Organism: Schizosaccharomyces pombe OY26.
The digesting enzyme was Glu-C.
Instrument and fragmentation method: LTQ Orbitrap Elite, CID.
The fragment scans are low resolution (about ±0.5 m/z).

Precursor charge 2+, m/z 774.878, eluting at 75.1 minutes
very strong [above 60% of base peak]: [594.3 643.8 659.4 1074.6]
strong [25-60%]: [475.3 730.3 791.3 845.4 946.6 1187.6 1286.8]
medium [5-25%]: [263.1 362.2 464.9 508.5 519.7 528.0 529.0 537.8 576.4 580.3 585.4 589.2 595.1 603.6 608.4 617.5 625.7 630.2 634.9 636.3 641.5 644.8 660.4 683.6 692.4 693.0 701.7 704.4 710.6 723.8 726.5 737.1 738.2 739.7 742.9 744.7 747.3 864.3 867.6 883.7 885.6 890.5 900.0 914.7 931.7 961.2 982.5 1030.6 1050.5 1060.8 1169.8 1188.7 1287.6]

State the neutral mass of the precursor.
1547.741 Da; that is (m/z − 1.00728) times 2.

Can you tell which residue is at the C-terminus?
E (glutamate).

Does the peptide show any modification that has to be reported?
Yes. To report: acetylation on the N-terminus.

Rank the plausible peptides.
(ac)-STASNRVSTQIVDE - near certain, 99%

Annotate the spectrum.
1074.6 is b10 | 643.8 is b12^2 | 594.3 is b11^2 | 659.4 is b6 | 1187.6 is b11 | 1286.8 is b12 | 946.6 is b9 | 475.3 is y4 | 791.3 is y7 | 845.4 is b8 | 263.1 is y2 | 362.2 is y3 | 1287.6 is b12 13C | 890.5 is y8 | 704.4 is y6 | 660.4 is b6 13C | 537.8 is b10^2 | 1188.7 is b11 13C | 585.4 is y5-H2O or b11-H2O^2 | 710.6 is y13^2 | 1169.8 is b11-H2O

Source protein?
Protein sey1 (sey1, Q9UTE0), residues 2 to 15.

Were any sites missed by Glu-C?
None were missed.

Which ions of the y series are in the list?
y2, y3, y4, y6, y7, y8 and y13.